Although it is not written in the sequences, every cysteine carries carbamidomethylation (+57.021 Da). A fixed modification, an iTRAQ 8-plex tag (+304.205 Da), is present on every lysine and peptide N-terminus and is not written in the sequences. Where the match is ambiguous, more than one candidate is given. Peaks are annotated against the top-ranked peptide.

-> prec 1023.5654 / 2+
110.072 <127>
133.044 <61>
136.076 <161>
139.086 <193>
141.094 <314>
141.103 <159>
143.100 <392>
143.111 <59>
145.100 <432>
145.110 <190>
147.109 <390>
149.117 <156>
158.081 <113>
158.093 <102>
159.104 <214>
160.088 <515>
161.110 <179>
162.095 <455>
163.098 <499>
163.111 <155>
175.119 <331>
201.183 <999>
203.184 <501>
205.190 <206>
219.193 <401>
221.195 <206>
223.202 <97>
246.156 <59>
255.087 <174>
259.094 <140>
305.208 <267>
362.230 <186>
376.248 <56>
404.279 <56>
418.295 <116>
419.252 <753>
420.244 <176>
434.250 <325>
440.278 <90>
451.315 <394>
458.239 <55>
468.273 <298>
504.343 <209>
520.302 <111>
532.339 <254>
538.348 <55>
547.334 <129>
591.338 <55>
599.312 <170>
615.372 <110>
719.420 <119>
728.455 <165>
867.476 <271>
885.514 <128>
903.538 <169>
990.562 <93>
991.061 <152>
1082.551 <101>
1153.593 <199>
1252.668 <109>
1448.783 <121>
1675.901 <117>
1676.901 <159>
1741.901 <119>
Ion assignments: y1 = 451.315; y2 = 538.348; b1 = 362.230; b3 = 520.302; b4 = 591.338; imm. C(cam) = 133.044
Potential peptides:
* GSAASTCILTIESK [90%]
Formula: C73[13C]14H152N22[15N]2O29S | Calculated monoisotopic mass: 2045.1288 Da | Intensity explained: 6% | Backbone bonds with an ion: 5 of 13 | Stretches of unproven order: S2-A3, S5-E12

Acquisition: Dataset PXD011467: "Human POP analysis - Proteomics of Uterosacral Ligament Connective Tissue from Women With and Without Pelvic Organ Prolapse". Species sampled: Homo sapiens. Sample conditions: material: uterosacral ligament connective tissue. Digested with trypsin. The mass spectrometer used for acquisition was Q Exactive.